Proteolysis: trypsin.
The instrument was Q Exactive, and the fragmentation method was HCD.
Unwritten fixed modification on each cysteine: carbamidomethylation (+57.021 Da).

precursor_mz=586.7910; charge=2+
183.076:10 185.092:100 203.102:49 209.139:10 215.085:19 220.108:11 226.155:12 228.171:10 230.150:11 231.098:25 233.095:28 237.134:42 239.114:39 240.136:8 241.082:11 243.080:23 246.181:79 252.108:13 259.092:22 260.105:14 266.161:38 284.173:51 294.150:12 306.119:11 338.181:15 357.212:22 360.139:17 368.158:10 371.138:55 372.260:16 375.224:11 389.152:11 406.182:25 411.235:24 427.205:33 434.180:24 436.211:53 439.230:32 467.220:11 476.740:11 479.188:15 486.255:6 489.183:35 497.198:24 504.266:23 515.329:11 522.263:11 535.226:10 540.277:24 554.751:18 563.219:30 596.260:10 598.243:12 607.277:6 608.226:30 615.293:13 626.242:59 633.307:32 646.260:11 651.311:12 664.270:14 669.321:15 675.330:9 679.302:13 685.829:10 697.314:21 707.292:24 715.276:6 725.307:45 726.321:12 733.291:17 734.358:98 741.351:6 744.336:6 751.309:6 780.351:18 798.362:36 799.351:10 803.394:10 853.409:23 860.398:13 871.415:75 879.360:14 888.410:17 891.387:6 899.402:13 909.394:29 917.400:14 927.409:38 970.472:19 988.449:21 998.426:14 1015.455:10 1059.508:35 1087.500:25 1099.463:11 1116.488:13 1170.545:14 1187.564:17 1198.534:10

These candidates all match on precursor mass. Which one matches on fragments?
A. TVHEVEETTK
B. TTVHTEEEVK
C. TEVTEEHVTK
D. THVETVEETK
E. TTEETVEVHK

Best fit: B
Matching b and y ions: 2 for A, 13 for B, 1 for C, 3 for D and 3 for E.

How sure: very high, 99%
Peaks accounted for: b2-H2O (185.092); b2 (203.102); y2-H2O (228.171); y2 (246.181); TVH internal (338.181); y3-H2O (357.212); TEE internal (360.139); HTE internal (368.158); y3 (375.224); a4 (411.235); y7-H2O²⁺ (427.205); y7²⁺ (436.211); b4 (439.230); y8-H2O²⁺ (476.740); y4-H2O (486.255); TEEE internal (489.183); HTEE internal (497.198); y4 (504.266); b5-H2O (522.263); b5 (540.277); y5-H2O (615.293); y5 (633.307); b6-H2O (651.311); b6 (669.321); y6 (734.358); b7-H2O (780.351); b7 (798.362); y7-H2O (853.409); y7 (871.415); b8-H2O (909.394); b8 (927.409)